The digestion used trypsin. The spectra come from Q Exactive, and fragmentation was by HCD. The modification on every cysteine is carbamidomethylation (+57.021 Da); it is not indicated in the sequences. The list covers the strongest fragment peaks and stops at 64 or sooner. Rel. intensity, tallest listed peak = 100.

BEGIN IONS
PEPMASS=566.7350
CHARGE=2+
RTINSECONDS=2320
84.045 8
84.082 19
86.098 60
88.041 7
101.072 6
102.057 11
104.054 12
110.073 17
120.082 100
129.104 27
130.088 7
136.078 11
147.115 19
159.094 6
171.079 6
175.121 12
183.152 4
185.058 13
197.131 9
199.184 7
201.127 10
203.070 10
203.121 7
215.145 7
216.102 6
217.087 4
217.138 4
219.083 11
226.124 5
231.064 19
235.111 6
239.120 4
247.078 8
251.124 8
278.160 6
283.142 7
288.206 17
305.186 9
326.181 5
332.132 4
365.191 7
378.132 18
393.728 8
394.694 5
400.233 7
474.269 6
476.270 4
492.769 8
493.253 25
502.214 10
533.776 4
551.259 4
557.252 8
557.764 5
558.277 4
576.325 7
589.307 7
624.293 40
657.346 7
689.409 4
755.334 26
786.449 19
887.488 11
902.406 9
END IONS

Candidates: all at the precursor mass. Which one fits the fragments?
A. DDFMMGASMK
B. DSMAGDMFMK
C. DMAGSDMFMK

A fits best. The b and y ion matches total 8 for A, 2 for B and 2 for C.

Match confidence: 99%
Fragment annotation: 147.115 y1 +K; 278.160 y2 +M; 365.191 y3 +S; 493.253 y5 +GA; 624.293 y6 +M; 755.334 y7 +M; 902.406 y8 +F; 231.064 b2 +DD; 378.132 b3 +F; 129.104 y1-18; 130.088 y1-17; 88.041 a1; 203.070 a2; 216.102 internal GAS; 84.082 imm(K-17); 104.054 imm(M); 120.082 imm(F)